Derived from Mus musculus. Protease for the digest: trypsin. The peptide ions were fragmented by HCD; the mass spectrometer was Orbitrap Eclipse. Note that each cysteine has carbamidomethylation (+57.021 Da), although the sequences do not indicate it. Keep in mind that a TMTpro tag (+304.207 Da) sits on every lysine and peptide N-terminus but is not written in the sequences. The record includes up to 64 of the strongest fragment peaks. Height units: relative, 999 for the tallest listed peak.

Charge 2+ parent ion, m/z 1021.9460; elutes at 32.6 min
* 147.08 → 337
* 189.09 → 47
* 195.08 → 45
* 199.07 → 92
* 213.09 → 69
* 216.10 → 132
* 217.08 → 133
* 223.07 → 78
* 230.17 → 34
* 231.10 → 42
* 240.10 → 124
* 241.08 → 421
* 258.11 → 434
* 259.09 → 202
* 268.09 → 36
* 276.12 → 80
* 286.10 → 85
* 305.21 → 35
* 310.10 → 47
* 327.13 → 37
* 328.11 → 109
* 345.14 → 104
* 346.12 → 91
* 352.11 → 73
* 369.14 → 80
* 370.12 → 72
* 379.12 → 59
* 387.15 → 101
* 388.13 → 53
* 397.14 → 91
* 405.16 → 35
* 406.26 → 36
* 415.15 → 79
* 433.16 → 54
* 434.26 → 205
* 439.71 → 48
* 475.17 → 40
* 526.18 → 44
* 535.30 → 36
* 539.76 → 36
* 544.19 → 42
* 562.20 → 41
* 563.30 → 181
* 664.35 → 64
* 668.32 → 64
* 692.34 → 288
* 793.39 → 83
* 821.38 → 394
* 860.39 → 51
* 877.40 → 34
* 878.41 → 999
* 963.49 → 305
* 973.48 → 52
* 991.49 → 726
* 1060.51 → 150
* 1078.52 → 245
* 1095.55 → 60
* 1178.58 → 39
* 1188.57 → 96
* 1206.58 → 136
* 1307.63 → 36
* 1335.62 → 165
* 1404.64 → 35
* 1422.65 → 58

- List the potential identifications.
  * EEEEGISQESSEEEQ (99%)

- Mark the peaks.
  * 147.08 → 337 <y1>
* 189.09 → 47 <ES-CO internal>
* 195.08 → 45 <none>
* 199.07 → 92 <ES-H2O internal>
* 213.09 → 69 <none>
* 216.10 → 132 <SQ internal>
* 217.08 → 133 <ES internal>
* 223.07 → 78 <none>
* 230.17 → 34 <none>
* 231.10 → 42 <none>
* 240.10 → 124 <none>
* 241.08 → 421 <none>
* 258.11 → 434 <y2-H2O>
* 259.09 → 202 <y2-NH3>
* 268.09 → 36 <none>
* 276.12 → 80 <y2>
* 286.10 → 85 <none>
* 305.21 → 35 <whole tag>
* 310.10 → 47 <none>
* 327.13 → 37 <SQE-H2O internal>
* 328.11 → 109 <SEE-H2O internal>
* 345.14 → 104 <SQE internal>
* 346.12 → 91 <SEE internal>
* 352.11 → 73 <none>
* 369.14 → 80 <none>
* 370.12 → 72 <none>
* 379.12 → 59 <none>
* 387.15 → 101 <y3-H2O>
* 388.13 → 53 <y3-NH3>
* 397.14 → 91 <none>
* 405.16 → 35 <y3>
* 406.26 → 36 <a1>
* 415.15 → 79 <none>
* 433.16 → 54 <ESSE internal>
* 434.26 → 205 <b1>
* 439.71 → 48 <none>
* 475.17 → 40 <SEEE internal>
* 526.18 → 44 <none>
* 535.30 → 36 <a2>
* 539.76 → 36 <none>
* 544.19 → 42 <none>
* 562.20 → 41 <none>
* 563.30 → 181 <b2>
* 664.35 → 64 <a3>
* 668.32 → 64 <none>
* 692.34 → 288 <b3>
* 793.39 → 83 <a4>
* 821.38 → 394 <b4>
* 860.39 → 51 <b5-H2O>
* 877.40 → 34 <none>
* 878.41 → 999 <b5>
* 963.49 → 305 <a6>
* 973.48 → 52 <b6-H2O>
* 991.49 → 726 <b6>
* 1060.51 → 150 <b7-H2O>
* 1078.52 → 245 <b7>
* 1095.55 → 60 <none>
* 1178.58 → 39 <a8>
* 1188.57 → 96 <b8-H2O>
* 1206.58 → 136 <b8>
* 1307.63 → 36 <a9>
* 1335.62 → 165 <b9>
* 1404.64 → 35 <b10-H2O>
* 1422.65 → 58 <b10>